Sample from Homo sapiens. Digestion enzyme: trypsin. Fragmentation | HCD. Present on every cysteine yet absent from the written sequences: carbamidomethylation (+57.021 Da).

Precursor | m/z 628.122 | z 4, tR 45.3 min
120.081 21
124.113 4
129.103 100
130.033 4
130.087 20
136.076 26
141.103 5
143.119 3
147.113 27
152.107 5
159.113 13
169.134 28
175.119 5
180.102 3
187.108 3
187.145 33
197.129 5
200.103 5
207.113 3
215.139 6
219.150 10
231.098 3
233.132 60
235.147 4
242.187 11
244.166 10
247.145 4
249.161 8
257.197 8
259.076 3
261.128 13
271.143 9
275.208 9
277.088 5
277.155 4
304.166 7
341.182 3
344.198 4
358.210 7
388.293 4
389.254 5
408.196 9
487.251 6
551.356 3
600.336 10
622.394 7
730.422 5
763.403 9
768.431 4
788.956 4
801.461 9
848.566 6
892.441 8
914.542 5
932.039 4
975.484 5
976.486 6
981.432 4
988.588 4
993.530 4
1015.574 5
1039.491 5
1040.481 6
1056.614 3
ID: M[+15.9949]IFVGIKKKEERADLIAYLKK
Confidence: good
Other possibilities: none found
Formula: C116H197N29O30S | Bonds covered: 9 of 20 | Protein match: Cytochrome c (CYCS, P99999) | Protein positions: 81-101 | Species: Homo sapiens | Neutral mass: 2508.459 Da
Fragment ions: 120.081 is imm. F; 129.103 is y1-H2O; 130.087 is y1-NH3; 136.076 is imm. Y; 147.113 is y1; 197.129 is b2-CH4SO; 233.132 is a2; 257.197 is y2-H2O; 261.128 is b2; 275.208 is y2; 304.166 is int. FVG; 344.198 is b3-CH4SO; 388.293 is y3; 408.196 is b3; 551.356 is y4; 622.394 is y5; 788.956 is y13^2; 848.566 is y7
Probable co-eluting peptide: TLM[+15.9949]EYLENPK, charge 2, m/z 627.31; its peaks: 215.139 is b2; 244.166 is y2; 358.210 is y3; 487.251 is y4; 600.336 is y5; 763.403 is y6; 892.441 is y7